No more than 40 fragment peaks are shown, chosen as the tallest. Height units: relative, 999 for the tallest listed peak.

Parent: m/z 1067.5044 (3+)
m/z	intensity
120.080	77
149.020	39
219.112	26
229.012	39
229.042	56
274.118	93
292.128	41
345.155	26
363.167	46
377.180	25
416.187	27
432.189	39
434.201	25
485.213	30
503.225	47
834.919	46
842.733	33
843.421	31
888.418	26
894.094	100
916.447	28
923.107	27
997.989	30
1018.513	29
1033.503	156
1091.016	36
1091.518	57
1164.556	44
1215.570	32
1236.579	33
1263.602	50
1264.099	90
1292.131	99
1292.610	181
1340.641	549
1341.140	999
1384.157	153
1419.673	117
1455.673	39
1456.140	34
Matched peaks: y24²⁺ 13C (1341.140), y24²⁺ (1340.641), y18²⁺ (1033.503), y25²⁺ (1384.157), y26²⁺ (1419.673), y23²⁺ (1292.131), b3-H2O (274.118), y22²⁺ 13C (1264.099), immonium F (120.080), y19²⁺ 13C (1091.518), y22²⁺ (1263.602), b6-H2O (503.225), b4 (363.167), y15²⁺ (834.919), y20²⁺ (1164.556), b3 (292.128), y19²⁺ (1091.016), y17²⁺ (997.989), y16²⁺ (916.447), b5-H2O (416.187), internal FA (219.112), b4-H2O (345.155), internal SFAA (377.180), b5 (434.201)
Sequence: GSFAASPGPTFDAYYPRPYPSEELSGPSPR
Estimated confidence: 90%
Not ruled out: nothing close
Chemical formula: C146H206N36O46
Explained intensity: 79%
Backbone bonds with an ion: 12 of 29
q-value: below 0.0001
Protein match: Apical junction component 1 homolog (AJM1, C9J069)
Protein positions: 292-321
Protein's organism: Homo sapiens
Measured neutral mass: 3199.491 Da

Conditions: Species sampled: Homo sapiens. The sample: material: frontal cortex; clinical group: Alzheimer's disease. Digestion: trypsin. The peptide ions were fragmented by HCD; the mass spectrometer was Orbitrap Eclipse.